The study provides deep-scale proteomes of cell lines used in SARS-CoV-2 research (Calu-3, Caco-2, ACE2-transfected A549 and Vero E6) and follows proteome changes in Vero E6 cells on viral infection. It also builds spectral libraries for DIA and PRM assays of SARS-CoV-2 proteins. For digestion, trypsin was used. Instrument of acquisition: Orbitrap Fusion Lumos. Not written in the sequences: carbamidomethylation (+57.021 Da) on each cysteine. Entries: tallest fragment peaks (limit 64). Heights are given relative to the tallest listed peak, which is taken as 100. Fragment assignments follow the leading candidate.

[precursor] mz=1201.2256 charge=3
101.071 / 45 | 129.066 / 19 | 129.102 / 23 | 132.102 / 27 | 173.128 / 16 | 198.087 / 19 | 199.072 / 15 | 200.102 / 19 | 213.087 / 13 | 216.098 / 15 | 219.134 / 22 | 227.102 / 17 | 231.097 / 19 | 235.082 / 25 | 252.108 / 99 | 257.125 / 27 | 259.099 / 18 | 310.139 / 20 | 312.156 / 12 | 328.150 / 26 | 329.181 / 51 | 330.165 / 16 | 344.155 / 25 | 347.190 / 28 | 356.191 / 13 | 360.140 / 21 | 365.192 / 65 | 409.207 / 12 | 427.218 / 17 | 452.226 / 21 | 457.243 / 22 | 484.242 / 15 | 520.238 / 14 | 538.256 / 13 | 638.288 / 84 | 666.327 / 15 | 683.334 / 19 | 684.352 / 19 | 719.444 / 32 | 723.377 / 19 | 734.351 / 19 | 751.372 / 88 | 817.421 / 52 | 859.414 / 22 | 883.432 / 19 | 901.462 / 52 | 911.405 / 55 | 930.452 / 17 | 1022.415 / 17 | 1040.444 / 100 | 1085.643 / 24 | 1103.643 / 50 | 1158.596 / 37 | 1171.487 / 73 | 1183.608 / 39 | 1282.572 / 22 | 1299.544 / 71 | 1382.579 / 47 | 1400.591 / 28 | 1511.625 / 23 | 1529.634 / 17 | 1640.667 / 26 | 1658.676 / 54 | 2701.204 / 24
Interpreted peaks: 132.102 y(1); 219.134 y(2); 347.190 y(3); 901.462 y(9); 1158.596 y(11); 252.108 b(2); 365.192 b(3); 452.226 b(4); 638.288 b(6); 751.372 b(7); 911.405 b(8); 1040.444 b(9); 1171.487 b(10); 1299.544 b(11); 1400.591 b(12); 1529.634 b(13); 1658.676 b(14); 2701.204 b(24); 329.181 y(3)-H2O; 330.165 y(3)-NH3; 457.243 y(5)-H2O; 235.082 b(2)-NH3; 734.351 b(7)-NH3; 1382.579 b(12)-H2O; 1511.625 b(13)-H2O; 1640.667 b(14)-H2O; 723.377 a(7); 129.066 int AG; 198.087 int QS-H2O; 200.102 int AQ; 213.087 int TE-H2O; 216.098 int QS; 227.102 int EP; 231.097 int TE; 257.125 int GAQ; 310.139 int PET-H2O; 328.150 int PET; 344.155 int GAQS; 356.191 int LAGN; 360.140 int TEE; 427.218 int PETV; 484.242 int KEPE; 101.071 immonium Q
Peptide: NHLSGEICEMQTEELAGNSETLKEPETVGAQSI, almost certain, 99%
Modified residues: only the fixed ones
Calculated mass: 3600.6560 Da
Matched intensity: 76%
Cleavages seen: 17 of 32
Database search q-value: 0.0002
Precursor neutral mass: 3600.655 Da
Stretches of unproven order: N1-H2, G5-E6, L15-L22, K23-E24, P25-A30